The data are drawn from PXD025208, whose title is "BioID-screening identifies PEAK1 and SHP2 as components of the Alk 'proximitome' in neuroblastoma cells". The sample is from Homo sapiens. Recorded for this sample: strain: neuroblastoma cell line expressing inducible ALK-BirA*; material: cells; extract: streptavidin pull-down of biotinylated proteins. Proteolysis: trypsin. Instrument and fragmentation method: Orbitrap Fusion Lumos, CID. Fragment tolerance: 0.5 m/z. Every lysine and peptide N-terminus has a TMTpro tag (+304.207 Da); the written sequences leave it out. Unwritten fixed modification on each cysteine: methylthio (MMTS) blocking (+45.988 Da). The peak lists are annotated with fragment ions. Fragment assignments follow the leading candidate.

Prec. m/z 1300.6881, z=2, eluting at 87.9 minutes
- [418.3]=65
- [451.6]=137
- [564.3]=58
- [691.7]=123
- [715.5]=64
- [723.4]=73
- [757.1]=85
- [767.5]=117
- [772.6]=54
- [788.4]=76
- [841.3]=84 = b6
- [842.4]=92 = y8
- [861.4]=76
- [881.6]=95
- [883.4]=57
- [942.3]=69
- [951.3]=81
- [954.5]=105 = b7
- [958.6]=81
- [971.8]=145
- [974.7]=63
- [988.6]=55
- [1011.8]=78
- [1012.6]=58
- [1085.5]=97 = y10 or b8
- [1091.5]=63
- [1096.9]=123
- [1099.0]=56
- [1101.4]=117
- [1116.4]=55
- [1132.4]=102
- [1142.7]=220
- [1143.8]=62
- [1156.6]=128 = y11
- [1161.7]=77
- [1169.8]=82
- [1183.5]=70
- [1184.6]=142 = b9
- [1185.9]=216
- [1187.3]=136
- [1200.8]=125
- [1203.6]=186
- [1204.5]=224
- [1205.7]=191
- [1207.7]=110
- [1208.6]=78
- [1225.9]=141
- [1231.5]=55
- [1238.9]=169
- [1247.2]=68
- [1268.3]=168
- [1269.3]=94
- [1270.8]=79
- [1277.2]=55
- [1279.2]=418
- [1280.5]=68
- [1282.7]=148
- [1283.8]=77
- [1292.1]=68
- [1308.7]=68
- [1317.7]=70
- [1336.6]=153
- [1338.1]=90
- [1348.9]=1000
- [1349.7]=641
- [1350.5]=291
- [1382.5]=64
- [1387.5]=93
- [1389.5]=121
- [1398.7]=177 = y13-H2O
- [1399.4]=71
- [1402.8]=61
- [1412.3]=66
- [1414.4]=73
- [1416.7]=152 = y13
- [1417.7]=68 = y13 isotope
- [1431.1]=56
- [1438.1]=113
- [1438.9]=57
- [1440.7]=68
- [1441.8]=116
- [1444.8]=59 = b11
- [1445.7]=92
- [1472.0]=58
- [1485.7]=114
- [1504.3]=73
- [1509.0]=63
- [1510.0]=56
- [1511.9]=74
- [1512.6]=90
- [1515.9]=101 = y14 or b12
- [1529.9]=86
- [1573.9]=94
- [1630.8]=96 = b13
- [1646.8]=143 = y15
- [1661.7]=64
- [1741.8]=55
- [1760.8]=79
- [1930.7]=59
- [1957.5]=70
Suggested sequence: GAGSYTIMVLFADQATPTSPIR (90%)
Formula: C110[13C]7H187N27[15N]2O35S; Theoretical neutral mass: 2599.3641 Da; Backbone bonds with an ion: 6 of 21; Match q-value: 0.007; Protein's organism: Homo sapiens; Stretches of unproven order: G1-T6, M8-V9, L10-F11, A12-D13, A15-R22